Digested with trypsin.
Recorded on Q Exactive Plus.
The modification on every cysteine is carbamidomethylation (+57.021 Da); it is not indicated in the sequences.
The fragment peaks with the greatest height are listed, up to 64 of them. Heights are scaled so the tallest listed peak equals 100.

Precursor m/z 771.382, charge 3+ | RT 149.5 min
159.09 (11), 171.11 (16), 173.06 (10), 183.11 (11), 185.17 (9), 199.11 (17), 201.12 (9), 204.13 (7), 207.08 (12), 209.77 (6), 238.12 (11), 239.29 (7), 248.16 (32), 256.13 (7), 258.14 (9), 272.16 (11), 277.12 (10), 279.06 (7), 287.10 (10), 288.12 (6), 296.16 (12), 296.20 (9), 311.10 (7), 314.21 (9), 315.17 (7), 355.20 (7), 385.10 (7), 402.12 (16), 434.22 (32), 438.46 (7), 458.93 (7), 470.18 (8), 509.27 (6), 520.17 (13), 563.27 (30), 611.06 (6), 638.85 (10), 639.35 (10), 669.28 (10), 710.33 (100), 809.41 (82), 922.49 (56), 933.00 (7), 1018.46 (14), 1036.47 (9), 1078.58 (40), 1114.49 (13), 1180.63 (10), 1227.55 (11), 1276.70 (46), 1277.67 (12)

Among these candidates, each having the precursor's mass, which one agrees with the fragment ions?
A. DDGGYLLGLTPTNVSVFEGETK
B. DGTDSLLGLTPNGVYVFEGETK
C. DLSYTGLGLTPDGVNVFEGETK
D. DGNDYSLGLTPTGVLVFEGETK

The answer is D.

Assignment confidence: 0.99
Identified fragments:
y6 710.33
y7 809.41
y8 922.49
y12 1276.70
y10 1078.58
y4 434.22
y2 248.16
y5 563.27
int. TP 199.11
b4 402.12
int. LG 171.11
b10-H2O 1018.46
int. PTG-H2O 238.12
int. SL-H2O 183.11
int. GLT 272.16
y12 2+ isotope 639.35
b3 287.10
int. FE 277.12
y12 2+ 638.85
b2 173.06
int. SLG 258.14
int. SL 201.12
b10 1036.47
b4-NH3 385.10
int. PTGV 355.20
int. PTG 256.13
int. GET 288.12